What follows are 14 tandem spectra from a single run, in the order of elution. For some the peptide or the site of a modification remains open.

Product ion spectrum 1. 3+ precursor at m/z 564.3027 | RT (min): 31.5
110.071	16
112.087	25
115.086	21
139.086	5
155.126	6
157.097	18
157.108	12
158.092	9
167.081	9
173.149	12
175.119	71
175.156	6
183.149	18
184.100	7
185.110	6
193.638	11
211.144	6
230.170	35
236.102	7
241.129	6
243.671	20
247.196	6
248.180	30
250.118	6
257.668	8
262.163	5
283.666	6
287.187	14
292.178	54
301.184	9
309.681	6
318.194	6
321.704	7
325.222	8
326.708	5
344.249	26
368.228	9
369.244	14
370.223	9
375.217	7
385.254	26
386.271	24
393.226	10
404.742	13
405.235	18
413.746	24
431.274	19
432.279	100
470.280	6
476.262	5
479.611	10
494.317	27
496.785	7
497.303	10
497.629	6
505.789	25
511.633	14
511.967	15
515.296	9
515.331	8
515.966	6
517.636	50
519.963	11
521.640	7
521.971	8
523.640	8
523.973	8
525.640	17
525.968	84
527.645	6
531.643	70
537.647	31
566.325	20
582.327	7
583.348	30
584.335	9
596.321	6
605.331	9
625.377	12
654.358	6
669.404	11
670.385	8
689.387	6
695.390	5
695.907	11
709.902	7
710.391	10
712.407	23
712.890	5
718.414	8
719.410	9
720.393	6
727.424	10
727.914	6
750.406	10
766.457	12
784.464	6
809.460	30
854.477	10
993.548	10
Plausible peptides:
- (+229.16)-RQS(+79.97)PSPSTRPIR [0.95]
Protein match: Serine/arginine repetitive matrix protein 1 (SRRM1, Q8IYB3)
Order taken from the database: P4-S5, P6-S7, T8-R9, P10-I11
Ion assignments: 175.119: y1, 531.643: precursor-H3PO4 3+, 292.178: b3-H3PO4 2+, 230.170: cleaved tag, 583.348: b3-H3PO4, 809.460: y7-NH3, 385.254: y3, 505.789: y9 2+, 112.087: R-NH3 immonium, 386.271: b1, 413.746: y7 2+, 712.407: y6-NH3, 405.235: y7-NH3 2+, 404.742: y7-H2O 2+, 625.377: y5-NH3, 157.108: y1-H2O, 193.638: b1 2+, 993.548: y9-NH3, 497.303: b2-NH3, 158.092: y1-NH3, 368.228: y3-NH3, 257.668: b2 2+, 709.902: b11-H3PO4 2+, 321.704: y5 2+, 496.785: y9-H2O 2+, 476.262: b7-H3PO4 2+

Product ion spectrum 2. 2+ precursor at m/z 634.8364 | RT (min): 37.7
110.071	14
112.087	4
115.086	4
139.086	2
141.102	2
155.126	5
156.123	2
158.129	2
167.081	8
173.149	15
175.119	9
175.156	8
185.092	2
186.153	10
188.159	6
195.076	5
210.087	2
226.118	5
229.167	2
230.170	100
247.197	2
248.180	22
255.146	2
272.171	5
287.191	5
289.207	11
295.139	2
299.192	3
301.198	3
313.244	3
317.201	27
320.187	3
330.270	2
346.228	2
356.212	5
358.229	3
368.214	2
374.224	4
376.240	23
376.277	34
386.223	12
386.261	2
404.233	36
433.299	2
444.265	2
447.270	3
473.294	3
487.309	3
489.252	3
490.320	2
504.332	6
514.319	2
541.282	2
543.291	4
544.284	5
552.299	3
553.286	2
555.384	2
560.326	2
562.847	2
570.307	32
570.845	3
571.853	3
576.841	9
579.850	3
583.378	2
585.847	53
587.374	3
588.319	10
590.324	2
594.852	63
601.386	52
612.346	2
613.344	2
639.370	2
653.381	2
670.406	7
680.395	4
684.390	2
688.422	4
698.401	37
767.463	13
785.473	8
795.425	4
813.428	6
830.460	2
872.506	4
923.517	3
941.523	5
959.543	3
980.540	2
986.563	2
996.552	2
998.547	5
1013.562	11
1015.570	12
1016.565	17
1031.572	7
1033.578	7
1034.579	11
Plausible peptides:
- (+229.16)-SSPS(+79.97)PQK(+229.16) [0.70]
- (+229.16)-SS(+79.97)PSPQK(+229.16) [0.25]
Ion assignments under the best match: 230.170: cleaved tag, 585.847: precursor-H3PO4 2+, 601.386: y3, 404.233: b2, 376.277: y1, 570.307: b4-H3PO4, 317.201: b1, 376.240: a2, 767.463: y5-H3PO4, 386.223: b2-H2O, 289.207: a1, 670.406: y4-H3PO4, 504.332: y2, 795.425: b6-H3PO4, 487.309: y2-NH3, 473.294: a3, 583.378: y3-H2O

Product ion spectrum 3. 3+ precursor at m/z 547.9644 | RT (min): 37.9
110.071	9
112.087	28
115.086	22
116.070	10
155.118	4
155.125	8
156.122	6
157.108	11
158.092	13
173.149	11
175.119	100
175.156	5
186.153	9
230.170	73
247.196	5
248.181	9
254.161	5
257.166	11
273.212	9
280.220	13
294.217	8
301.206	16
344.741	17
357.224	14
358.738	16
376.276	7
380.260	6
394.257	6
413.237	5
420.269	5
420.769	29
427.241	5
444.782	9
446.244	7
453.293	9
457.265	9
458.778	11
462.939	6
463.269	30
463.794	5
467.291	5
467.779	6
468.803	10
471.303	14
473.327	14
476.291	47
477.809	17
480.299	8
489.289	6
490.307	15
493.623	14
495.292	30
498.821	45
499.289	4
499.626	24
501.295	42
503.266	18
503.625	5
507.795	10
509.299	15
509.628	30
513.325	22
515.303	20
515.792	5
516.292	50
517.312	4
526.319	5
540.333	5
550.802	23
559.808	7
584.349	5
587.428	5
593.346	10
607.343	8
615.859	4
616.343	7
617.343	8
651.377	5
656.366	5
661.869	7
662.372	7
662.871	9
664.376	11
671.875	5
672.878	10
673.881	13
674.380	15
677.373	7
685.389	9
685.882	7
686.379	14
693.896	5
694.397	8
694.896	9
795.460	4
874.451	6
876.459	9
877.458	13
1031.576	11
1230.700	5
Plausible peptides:
- (+229.16)-K(+229.16)EAEDS(+79.97)LRR [0.99]
Protein match: Asparagine--tRNA ligase, cytoplasmic (NARS1, O43776)
Order taken from the database: S6-R8
Ion assignments: 175.119: y1, 230.170: cleaved tag, 516.292: b5 2+, 112.087: R-NH3 immonium, 550.802: b6-H3PO4 2+, 513.325: y4-H3PO4, 515.303: precursor-H3PO4 3+, 358.738: b2 2+, 158.092: y1-NH3, 1031.576: b5, 157.108: y1-H2O, 257.166: y4-H3PO4 2+, 458.778: b4 2+, 685.389: b8-H3PO4 2+, 607.343: b7-H3PO4 2+, 294.217: b1 2+, 394.257: b3 2+, 587.428: b1

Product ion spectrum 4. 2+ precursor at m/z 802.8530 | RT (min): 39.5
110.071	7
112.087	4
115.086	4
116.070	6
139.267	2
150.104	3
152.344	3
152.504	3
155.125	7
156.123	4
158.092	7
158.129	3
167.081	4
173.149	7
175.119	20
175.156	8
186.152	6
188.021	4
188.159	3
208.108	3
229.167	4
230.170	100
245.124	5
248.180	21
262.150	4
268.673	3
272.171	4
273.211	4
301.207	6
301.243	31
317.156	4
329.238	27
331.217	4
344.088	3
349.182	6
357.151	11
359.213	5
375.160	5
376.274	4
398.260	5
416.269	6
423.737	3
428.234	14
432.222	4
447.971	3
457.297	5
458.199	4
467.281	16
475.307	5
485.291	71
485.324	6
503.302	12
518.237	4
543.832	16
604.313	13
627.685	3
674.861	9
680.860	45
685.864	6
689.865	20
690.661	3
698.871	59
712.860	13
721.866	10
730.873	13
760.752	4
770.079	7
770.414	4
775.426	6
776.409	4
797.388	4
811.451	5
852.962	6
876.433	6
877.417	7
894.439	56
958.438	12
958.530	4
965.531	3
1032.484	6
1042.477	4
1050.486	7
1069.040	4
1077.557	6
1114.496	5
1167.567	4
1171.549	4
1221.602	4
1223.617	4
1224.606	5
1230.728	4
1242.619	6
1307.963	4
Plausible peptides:
- (+229.16)-VSSPPNAM(+15.99)M(+15.99)S(+79.97)SR [0.50]
- (+229.16)-VSS(+79.97)PPNAM(+15.99)M(+15.99)SSR [0.45]
Protein match: Nuclear receptor coactivator 3 (NCOA3, Q9Y6Q9)
Ion assignments under the best match: 230.170: cleaved tag, 485.291: b3-H2O, 301.243: a1, 329.238: b1, 175.119: y1, 503.302: b3, 158.092: y1-NH3, 416.269: b2, 245.124: y2-NH3, 811.451: b6, 475.307: a3, 398.260: b2-H2O, 262.150: y2, 112.087: R-NH3 immonium

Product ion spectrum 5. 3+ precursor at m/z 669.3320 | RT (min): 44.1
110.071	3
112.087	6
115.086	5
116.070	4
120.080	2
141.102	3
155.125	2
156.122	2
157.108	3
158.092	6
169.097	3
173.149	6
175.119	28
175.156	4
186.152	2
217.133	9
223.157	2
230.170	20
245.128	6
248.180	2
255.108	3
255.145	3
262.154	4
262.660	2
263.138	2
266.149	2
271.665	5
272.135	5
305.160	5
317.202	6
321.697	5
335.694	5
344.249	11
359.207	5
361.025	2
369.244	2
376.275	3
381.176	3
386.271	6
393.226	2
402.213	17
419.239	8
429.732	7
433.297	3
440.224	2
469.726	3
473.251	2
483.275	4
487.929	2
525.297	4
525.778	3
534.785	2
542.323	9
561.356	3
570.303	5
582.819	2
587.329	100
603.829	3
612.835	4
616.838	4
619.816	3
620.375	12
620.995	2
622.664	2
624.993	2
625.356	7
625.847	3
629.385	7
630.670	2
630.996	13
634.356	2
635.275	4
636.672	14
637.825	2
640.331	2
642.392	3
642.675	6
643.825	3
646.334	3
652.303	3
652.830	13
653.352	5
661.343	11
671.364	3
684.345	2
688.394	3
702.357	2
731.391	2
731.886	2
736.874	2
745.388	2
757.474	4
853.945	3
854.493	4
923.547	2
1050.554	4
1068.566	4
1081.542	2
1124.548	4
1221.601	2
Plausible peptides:
- (+229.16)-RSS(+79.97)QPPADRDPAPFR [0.60]
- (+229.16)-RS(+79.97)SQPPADRDPAPFR [0.35]
Protein match: Cleavage and polyadenylation specificity factor subunit 1 (CPSF1, Q10570)
Ion assignments under the best match: 587.329: y5, 175.119: y1, 230.170: cleaved tag, 402.213: y3-NH3, 636.672: precursor-H3PO4 3+, 661.343: b10-H3PO4 2+, 217.133: internal PF-CO, 542.323: b3-H3PO4, 419.239: y3, 429.732: y7 2+, 112.087: R-NH3 immonium, 386.271: b1, 245.128: internal PF, 158.092: y1-NH3, 271.665: b3-H3PO4 2+, 272.135: internal DR, 305.160: y2-NH3, 335.694: b4-H3PO4 2+, 570.303: y5-NH3, 1050.554: b8-H3PO4, 1124.548: y10-NH3, 381.176: internal PPAD, 652.303: internal PPADRD, 603.829: b9-H3PO4 2+, 141.102: internal PA-CO, 157.108: y1-H2O, 619.816: y11 2+, 169.097: internal PA, 525.778: b8-H3PO4 2+, 266.149: internal PPA, 684.345: y6-H2O, 473.251: y4-NH3, 702.357: y6, 745.388: b12-H3PO4 2+, 440.224: internal PADR, 120.080: F immonium, 1221.601: y11-NH3

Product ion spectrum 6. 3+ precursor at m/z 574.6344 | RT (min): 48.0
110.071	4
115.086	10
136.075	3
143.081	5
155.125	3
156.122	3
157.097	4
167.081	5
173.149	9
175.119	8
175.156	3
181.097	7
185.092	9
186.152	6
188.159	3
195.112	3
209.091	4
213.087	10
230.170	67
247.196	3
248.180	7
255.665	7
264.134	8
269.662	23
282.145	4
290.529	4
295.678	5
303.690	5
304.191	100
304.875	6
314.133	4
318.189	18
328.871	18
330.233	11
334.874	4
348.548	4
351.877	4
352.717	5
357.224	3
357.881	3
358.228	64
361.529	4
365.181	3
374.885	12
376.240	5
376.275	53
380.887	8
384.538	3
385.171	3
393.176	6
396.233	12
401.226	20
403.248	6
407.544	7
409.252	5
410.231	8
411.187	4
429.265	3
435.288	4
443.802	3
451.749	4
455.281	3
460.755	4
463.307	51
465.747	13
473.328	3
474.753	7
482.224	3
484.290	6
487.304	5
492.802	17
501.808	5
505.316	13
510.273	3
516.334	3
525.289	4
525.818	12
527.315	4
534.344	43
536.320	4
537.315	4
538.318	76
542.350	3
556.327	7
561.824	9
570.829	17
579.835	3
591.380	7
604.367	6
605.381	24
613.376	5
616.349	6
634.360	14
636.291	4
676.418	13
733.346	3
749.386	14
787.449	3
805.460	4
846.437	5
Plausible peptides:
- (+229.16)-QPT(+79.97)PPSEAAASK(+229.16) [0.99]
Protein match: Kinectin (KTN1, Q86UP2)
Order taken from the database: P5-S6
Ion assignments: 538.318: b3-H3PO4, 230.170: cleaved tag, 358.228: b1, 376.275: y1, 463.307: y2, 534.344: y3, 605.381: y4, 676.418: y5, 330.233: a1, 264.134: internal PPS-H2O, 411.187: internal PPSE, 314.133: internal PSE, 636.291: b3, 805.460: y6, 282.145: internal PPS, 455.281: b2, 733.346: b4, 385.171: internal PSEA, 516.334: y3-H2O, 482.224: internal PPSEA, 787.449: y6-H2O

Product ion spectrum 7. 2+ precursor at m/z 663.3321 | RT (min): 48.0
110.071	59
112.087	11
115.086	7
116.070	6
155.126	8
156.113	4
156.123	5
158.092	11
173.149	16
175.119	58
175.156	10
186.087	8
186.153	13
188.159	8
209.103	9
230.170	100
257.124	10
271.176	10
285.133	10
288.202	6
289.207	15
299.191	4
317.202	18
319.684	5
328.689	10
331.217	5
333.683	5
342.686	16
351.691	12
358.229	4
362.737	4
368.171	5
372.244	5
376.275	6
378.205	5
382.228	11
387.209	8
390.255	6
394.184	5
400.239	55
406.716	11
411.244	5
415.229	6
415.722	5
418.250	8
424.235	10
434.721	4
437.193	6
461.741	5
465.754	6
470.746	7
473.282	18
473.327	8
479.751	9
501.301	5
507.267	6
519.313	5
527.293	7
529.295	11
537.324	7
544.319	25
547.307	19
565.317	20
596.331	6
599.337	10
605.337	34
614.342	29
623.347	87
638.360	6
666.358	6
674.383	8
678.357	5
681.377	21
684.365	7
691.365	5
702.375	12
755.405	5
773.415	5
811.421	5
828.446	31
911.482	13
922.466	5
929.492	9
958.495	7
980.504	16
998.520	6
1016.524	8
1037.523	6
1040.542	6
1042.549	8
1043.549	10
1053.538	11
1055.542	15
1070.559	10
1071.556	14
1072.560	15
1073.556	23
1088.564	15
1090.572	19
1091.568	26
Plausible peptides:
- (+229.16)-ST(+79.97)FHAGQLR [0.90]
- (+229.16)-S(+79.97)TFHAGQLR [0.10]
Protein match: Serine/threonine-protein kinase MARK2 (MARK2, Q7KZI7)
Order taken from the database: G6-Q7
Ion assignments under the best match: 230.170: cleaved tag, 110.071: H immonium, 175.119: y1, 400.239: b2-H3PO4, 828.446: y7, 614.342: precursor-H3PO4 2+, 544.319: y5, 681.377: y6, 547.307: b3-H3PO4, 317.202: b1, 473.282: y4, 342.686: b4-H3PO4 2+, 289.207: a1, 911.482: y8-H3PO4, 158.092: y1-NH3, 406.716: b6-H3PO4 2+, 112.087: R-NH3 immonium, 271.176: y2-NH3, 257.124: internal AGQ, 527.293: y5-NH3, 684.365: b4-H3PO4, 470.746: b7-H3PO4 2+, 288.202: y2, 378.205: b5-H3PO4 2+, 394.184: internal HAGQ, 755.405: b5-H3PO4, 811.421: y7-NH3

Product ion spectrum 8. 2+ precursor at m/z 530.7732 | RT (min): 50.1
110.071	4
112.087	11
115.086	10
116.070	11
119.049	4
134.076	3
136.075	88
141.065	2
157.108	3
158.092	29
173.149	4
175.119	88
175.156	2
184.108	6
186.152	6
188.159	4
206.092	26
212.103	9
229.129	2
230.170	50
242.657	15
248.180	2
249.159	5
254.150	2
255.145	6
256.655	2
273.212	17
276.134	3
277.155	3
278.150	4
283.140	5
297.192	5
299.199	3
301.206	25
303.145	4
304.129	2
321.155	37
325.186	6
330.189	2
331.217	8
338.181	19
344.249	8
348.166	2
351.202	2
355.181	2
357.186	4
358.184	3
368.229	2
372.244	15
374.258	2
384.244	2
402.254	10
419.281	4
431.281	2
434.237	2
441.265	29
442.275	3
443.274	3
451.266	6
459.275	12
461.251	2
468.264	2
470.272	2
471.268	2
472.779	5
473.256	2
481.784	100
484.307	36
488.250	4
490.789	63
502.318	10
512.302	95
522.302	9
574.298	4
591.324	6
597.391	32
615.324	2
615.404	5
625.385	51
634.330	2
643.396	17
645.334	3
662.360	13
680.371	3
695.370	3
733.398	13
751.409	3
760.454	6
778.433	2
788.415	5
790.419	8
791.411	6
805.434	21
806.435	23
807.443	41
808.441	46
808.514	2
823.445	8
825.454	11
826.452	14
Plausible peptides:
- (+229.16)-AAS(+79.97)AIYR [0.99]
Protein match: Isoform 1 of RNA-binding protein Raly (RALY, Q9UKM9-2)
Order taken from the database: none
Ion assignments: 481.784: precursor-H3PO4 2+, 512.302: b4-H3PO4, 136.075: Y immonium, 175.119: y1, 625.385: b5-H3PO4, 230.170: cleaved tag, 321.155: y2-NH3, 158.092: y1-NH3, 441.265: b3-H3PO4, 301.206: b1, 338.181: y2, 273.212: a1, 372.244: b2, 662.360: y6-H3PO4, 112.087: R-NH3 immonium, 522.302: y4, 344.249: a2, 591.324: y5-H3PO4, 451.266: y3, 249.159: internal IY-CO, 277.155: internal IY, 157.108: y1-H2O, 434.237: y3-NH3

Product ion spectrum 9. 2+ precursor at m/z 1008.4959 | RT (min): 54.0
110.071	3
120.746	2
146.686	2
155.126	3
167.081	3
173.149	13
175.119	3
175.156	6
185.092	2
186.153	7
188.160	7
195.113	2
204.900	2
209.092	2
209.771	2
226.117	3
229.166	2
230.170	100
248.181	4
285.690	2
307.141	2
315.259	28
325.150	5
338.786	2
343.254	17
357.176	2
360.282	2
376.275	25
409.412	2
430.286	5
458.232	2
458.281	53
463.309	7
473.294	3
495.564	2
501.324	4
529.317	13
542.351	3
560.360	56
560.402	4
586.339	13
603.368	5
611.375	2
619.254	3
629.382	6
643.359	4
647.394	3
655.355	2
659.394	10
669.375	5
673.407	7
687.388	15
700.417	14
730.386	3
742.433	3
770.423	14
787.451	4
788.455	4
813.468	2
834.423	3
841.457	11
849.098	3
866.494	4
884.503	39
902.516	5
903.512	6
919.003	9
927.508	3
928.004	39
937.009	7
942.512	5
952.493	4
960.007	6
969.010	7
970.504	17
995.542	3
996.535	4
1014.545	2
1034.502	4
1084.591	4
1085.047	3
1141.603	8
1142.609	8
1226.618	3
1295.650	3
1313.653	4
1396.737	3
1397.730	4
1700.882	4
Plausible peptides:
- (+229.16)-IDAGTM(+15.99)AEPSAS(+79.97)PSK(+229.16) [0.85]
- (+229.16)-IDAGTM(+15.99)AEPS(+79.97)ASPSK(+229.16) [0.15]
Protein match: Uncharacterized protein C9orf40 (C9orf40, Q8IXQ3)
Order taken from the database: A7-E8, P9-S12
Ion assignments under the best match: 230.170: cleaved tag, 560.360: y3, 458.281: b2, 884.503: y7-H3PO4, 315.259: a1, 376.275: y1, 970.504: b8-CH4SO, 343.254: b1, 687.388: b5, 700.417: y5-H3PO4, 770.423: b6-CH4SO, 529.317: b3, 586.339: b4, 841.457: b7-CH4SO, 659.394: a5, 463.309: y2, 629.382: y4-H3PO4, 669.375: b5-H2O, 430.286: a2, 501.324: a3, 1034.502: b8, 787.451: y6-H3PO4, 1084.591: y9-H3PO4, 834.423: b6, 167.081: internal PS-H2O, 542.351: y3-H2O, 185.092: internal PS

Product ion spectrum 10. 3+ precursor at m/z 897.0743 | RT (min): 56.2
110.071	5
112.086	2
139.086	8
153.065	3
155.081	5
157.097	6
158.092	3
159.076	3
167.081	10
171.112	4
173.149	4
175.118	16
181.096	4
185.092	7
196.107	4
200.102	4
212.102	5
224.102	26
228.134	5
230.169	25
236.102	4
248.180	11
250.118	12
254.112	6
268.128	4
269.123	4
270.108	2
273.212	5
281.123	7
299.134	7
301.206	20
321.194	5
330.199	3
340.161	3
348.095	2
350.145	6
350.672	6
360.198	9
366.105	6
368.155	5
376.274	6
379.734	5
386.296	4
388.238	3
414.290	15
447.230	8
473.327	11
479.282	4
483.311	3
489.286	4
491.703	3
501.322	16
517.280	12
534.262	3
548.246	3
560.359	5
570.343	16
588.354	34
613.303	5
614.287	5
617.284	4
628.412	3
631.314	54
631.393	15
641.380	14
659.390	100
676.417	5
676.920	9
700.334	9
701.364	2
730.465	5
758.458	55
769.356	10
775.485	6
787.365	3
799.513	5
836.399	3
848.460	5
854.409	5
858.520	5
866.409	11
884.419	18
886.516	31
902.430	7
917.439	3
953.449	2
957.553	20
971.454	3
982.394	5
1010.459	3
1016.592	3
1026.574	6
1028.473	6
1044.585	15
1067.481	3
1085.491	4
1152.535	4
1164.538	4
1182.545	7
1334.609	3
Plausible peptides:
- (+229.16)-ALSSAVQASPTS(+79.97)PGGSPSS(+79.97)PSSGQR [0.80]
- (+229.16)-ALSSAVQASPT(+79.97)SPGGSPSS(+79.97)PSSGQR [0.15]
Protein match: Histone-lysine N-methyltransferase 2A (KMT2A, Q03164)
Ion assignments under the best match: 659.390: b5, 758.458: b6, 631.314: y6, 588.354: b4, 886.516: b7, 230.169: cleaved tag, 957.553: b8, 301.206: b1, 884.419: y9-H3PO4, 501.322: b3, 570.343: b4-H2O, 175.118: y1, 414.290: b2, 631.393: a5, 1044.585: b9, 641.380: b5-H2O, 473.327: a3, 167.081: internal SP-H2O, 700.334: y7-H3PO4, 360.198: y3, 447.230: y4, 1182.545: y13-H3PO4, 185.092: internal SP, 299.134: internal PGGS, 1026.574: b9-H2O, 350.672: y7-H3PO4 2+, 157.097: internal SP-CO, 366.105: internal PTS(+79.97), 1028.473: y11-H3PO4, 730.465: a6, 155.081: internal PG, 273.212: a1, 982.394: y9, 858.520: a7, 228.134: internal VQ, 614.287: y6-NH3, 212.102: internal PGG, 560.359: a4, 613.303: y6-H2O, 1085.491: y12-H3PO4, 171.112: internal AV, 200.102: internal QA, 386.296: a2, 787.365: y8-H3PO4, 1016.592: a9, 534.262: y5, 971.454: y10-H3PO4, 158.092: y1-NH3, 491.703: y9 2+, 483.311: b3-H2O, 159.076: internal SA, 348.095: internal PTS(+79.97)-H2O, 112.086: R-NH3 immonium

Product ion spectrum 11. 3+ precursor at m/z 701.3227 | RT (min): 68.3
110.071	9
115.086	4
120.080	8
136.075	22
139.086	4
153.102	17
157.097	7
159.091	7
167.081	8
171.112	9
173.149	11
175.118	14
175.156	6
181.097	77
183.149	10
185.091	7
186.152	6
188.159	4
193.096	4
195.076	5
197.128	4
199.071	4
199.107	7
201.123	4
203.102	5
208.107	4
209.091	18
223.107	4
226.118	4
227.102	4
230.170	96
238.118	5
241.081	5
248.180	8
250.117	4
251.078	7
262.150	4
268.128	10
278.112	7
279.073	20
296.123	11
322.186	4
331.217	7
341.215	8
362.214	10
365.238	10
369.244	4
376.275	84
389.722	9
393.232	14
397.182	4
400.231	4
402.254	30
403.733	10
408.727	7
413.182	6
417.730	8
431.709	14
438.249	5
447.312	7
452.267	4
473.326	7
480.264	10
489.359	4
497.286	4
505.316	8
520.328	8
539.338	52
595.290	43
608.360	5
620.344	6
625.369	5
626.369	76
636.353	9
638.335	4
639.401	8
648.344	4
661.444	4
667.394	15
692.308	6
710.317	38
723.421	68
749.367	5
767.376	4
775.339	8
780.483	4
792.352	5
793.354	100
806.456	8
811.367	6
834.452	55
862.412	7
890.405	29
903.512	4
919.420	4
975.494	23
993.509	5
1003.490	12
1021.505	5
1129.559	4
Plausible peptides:
- (+229.16)-YSDDT(+79.97)PLPT(+79.97)PSYK(+229.16) [0.99]
Protein match: Pre-mRNA-splicing factor ATP-dependent RNA helicase PRP16 (DHX38, Q92620)
Order taken from the database: T5-T9
Ion assignments: 793.354: b5-H3PO4, 230.170: cleaved tag, 376.275: y1, 626.369: y3, 723.421: y4, 539.338: y2, 595.290: b3, 710.317: b4, 890.405: b6-H3PO4, 136.075: Y immonium, 279.073: internal T(+79.97)P, 393.232: b1, 1003.490: b7-H3PO4, 365.238: a1, 362.214: y4 2+, 403.733: y5-H3PO4 2+, 480.264: b2, 806.456: y5-H3PO4, 167.081: internal PS-H2O, 251.078: internal T(+79.97)P-CO, 157.097: internal PS-CO, 185.091: internal PS, 692.308: b4-H2O, 608.360: y3-H2O, 903.512: y6-H3PO4, 452.267: a2

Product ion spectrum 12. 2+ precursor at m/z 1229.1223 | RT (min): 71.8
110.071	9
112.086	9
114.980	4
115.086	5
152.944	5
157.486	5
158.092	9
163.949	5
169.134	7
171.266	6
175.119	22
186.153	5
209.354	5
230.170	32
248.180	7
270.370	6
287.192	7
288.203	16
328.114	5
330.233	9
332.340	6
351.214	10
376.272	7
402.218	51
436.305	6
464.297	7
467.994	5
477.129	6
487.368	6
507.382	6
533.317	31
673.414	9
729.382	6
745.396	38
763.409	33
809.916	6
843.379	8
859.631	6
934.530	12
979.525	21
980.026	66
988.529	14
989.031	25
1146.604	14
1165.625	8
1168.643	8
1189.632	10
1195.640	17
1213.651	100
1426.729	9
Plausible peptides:
- (+229.16)-GDPPRLS(+79.97)PDPVAGSAVSQELR [0.90]
Protein match: Telomerase Cajal body protein 1 (WRAP53, Q9BUR4)
Order taken from the database: P3-D9, P10-E19
Ion assignments: 1213.651: y12, 402.218: b2, 230.170: cleaved tag, 175.119: y1, 979.525: y19-H3PO4 2+, 1195.640: y12-H2O, 288.203: y2, 1146.604: b9-H3PO4, 934.530: b7-H3PO4, 351.214: internal PPR, 112.086: R-NH3 immonium, 158.092: y1-NH3, 464.297: internal PPRL, 287.192: b1

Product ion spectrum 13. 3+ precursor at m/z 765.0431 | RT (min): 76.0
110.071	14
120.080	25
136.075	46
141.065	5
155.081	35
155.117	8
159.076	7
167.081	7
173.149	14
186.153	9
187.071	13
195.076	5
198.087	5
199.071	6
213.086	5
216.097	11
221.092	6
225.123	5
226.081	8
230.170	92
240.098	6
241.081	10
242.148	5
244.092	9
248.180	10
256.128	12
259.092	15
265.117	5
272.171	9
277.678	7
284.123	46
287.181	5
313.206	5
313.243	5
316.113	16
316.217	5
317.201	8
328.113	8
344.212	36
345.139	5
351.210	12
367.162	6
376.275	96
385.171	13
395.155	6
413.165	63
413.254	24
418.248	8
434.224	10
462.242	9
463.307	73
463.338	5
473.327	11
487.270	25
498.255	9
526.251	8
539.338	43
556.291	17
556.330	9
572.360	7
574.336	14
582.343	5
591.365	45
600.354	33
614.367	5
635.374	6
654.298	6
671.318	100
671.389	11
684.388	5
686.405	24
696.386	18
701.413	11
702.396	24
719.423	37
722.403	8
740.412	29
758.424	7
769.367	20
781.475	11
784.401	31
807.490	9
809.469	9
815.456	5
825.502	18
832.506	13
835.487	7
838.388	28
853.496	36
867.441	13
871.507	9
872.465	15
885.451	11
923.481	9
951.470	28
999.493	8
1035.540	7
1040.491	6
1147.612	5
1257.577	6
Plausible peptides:
- (+229.16)-STS(+79.97)LAS(+79.97)IPGEEIQQSK(+229.16) [0.98]
Protein match: Neurabin-1 (PPP1R9A, Q9ULJ8)
Order taken from the database: S3-A5, S6-P8, G9-E11
Ion assignments: 376.275: y1, 230.170: cleaved tag, 463.307: y2, 413.165: internal PGEE, 284.123: internal PGE, 591.365: y3, 719.423: y4, 600.354: b4-H3PO4, 951.470: b7-H3PO4, 838.388: b6-H3PO4, 487.270: b3-H3PO4, 702.396: y4-NH3, 769.367: b5, 316.113: internal GEE, 574.336: y3-NH3, 832.506: y5, 351.210: y4-H2O 2+, 701.413: y4-H2O, 671.389: b5-H3PO4, 418.248: b2, 526.251: internal PGEEI, 317.201: b1, 287.181: y3-H2O 2+, 1147.612: y8

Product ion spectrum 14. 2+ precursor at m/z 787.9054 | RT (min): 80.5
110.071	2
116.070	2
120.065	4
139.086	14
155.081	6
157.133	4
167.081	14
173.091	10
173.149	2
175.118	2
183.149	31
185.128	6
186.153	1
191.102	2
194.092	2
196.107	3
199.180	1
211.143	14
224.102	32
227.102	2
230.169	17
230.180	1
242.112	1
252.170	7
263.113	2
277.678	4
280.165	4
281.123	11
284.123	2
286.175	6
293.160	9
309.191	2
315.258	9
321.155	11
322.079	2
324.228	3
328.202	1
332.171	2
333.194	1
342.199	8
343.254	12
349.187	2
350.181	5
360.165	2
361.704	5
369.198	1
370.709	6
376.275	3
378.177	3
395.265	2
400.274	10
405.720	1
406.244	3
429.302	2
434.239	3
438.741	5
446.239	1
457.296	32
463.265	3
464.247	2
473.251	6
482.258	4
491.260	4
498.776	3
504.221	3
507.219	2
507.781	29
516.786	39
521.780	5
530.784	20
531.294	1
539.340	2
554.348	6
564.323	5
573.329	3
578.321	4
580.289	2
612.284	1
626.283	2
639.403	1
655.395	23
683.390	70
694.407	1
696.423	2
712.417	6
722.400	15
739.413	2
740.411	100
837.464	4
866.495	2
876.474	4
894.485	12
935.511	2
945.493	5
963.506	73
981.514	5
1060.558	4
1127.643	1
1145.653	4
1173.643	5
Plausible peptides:
- (+229.16)-LGGPEGPGS(+79.97)PLLAT [0.99]
Protein match: INO80 complex subunit B (INO80B, Q9C086)
Order taken from the database: S9-L12
Ion assignments: 740.411: b6, 963.506: b9-H3PO4, 683.390: b5, 457.296: b3, 183.149: internal PL-CO, 655.395: a5, 230.169: cleaved tag, 722.400: b6-H2O, 211.143: internal PL, 894.485: b8, 343.254: b1, 173.091: y2-H2O, 400.274: b2, 315.258: a1, 155.081: internal GP, 286.175: y3-H2O, 712.417: a6, 554.348: b4, 185.128: internal LA, 1173.643: b11-H3PO4, 157.133: internal LA-CO, 876.474: b8-H2O, 120.065: y1, 837.464: b7, 1060.558: b10-H3PO4, 324.228: internal PLL, 227.102: internal PE, 866.495: a8, 191.102: y2, 429.302: a3, 284.123: internal GPE, 395.265: internal PLLA, 322.079: internal PGS(+79.97)

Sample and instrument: The sample comes from Homo sapiens. enzyme=trypsin. For these measurements the instrument was Q Exactive.